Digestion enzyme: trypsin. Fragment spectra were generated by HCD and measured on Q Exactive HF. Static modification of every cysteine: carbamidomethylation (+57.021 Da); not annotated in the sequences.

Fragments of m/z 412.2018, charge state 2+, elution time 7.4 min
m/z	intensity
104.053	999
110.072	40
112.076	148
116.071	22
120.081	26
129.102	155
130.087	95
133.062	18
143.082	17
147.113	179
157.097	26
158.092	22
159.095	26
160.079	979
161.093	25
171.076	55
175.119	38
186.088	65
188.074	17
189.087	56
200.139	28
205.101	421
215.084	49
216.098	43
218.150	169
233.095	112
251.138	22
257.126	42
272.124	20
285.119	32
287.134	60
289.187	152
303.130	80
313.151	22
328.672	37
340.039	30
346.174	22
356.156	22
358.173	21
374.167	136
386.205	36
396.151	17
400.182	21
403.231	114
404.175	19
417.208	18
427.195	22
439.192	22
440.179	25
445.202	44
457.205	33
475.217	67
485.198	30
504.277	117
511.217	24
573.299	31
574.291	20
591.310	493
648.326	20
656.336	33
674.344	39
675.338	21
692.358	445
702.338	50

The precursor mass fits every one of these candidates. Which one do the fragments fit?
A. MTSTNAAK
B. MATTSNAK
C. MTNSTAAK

A
Ion matches (b and y): 8 for A, 3 for B and 6 for C.

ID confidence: 99%
Assigned peaks:
ion	m/z
imm M	104.053
y6	591.310
y7	692.358
a2	205.101
y1	147.113
y2	218.150
y1-H2O	129.102
y3	289.187
STNA internal	374.167
y5	504.277
y4	403.231
b2	233.095
y1-NH3	130.087
STN internal	303.130
NA internal	186.088
TNA internal	287.134
TS internal	189.087
TS-H2O internal	171.076
b2-H2O	215.084
TN internal	216.098
NAA internal	257.126
y7-H2O	674.344
y4-NH3	386.205
STN-H2O internal	285.119
y6-H2O	573.299
y2-H2O	200.139
TS-CO internal	161.093
NA-CO internal	158.092
y7-NH3	675.338
TNAA internal	358.173
TSTN internal	404.175
AA internal	143.082